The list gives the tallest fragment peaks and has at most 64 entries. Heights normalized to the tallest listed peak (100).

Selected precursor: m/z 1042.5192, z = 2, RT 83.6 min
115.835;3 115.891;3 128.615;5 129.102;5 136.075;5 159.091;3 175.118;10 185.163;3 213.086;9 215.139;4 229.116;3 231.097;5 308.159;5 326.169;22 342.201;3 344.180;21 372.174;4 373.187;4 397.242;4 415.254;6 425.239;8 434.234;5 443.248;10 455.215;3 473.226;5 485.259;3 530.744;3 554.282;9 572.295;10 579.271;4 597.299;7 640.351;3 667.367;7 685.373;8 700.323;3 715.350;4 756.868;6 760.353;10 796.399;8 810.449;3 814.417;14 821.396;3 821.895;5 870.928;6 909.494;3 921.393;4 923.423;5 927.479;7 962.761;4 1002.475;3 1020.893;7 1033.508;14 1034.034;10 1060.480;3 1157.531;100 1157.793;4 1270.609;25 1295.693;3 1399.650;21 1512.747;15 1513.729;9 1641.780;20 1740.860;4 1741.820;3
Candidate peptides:
1) ETLVELELPHYYYSTAR | 99%
Theoretical neutral mass: 2083.0262 Da | Share of listed intensity explained: 82% | Precursor neutral mass: 2083.024 Da | Order not shown by the fragments: E1-T2, S14-A16
Fragment assignments: 136.075 (imm Y) | 175.118 (y1+) | 213.086 (b2-H2O+) | 215.139 (internal TL) | 229.116 (internal VE) | 231.097 (b2+) | 326.169 (b3-H2O+) | 342.201 (internal LVE) | 344.180 (b3+) | 372.174 (internal ELE) | 415.254 (a4+) | 425.239 (b4-H2O+) | 434.234 (y4+) | 443.248 (b4+) | 485.259 (internal ELEL) | 530.744 (y8++) | 554.282 (b5-H2O+) | 572.295 (b5+) | 579.271 (y9++) | 597.299 (y5+) | 667.367 (b6-H2O+) | 685.373 (b6+) | 700.323 (y11++) | 756.868 (y12++) | 760.353 (y6+) | 796.399 (b7-H2O+) | 814.417 (b7+) | 821.396 (y13++) | 821.895 (y13++ isotope) | 870.928 (y14++) | 909.494 (b8-H2O+) | 923.423 (y7+) | 927.479 (y15++) | 1033.508 (precursor-H2O++) | 1060.480 (y8+) | 1157.531 (y9+) | 1270.609 (y10+) | 1399.650 (y11+) | 1512.747 (y12+) | 1641.780 (y13+) | 1740.860 (y14+)

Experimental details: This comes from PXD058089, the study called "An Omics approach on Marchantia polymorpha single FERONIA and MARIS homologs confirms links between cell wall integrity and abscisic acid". The sample is from Marchantia polymorpha. The sample: run type: fraction series; material: thallus with rhizoids; pooled conditions: Tak-1, Tak-2, Mpfer-1, Mpmri-1; extract: strong cation exchange fractionation; fraction: SCX fraction 8. The protease used was trypsin. Spectra were acquired by HCD fragmentation; the instrument was Q Exactive Plus.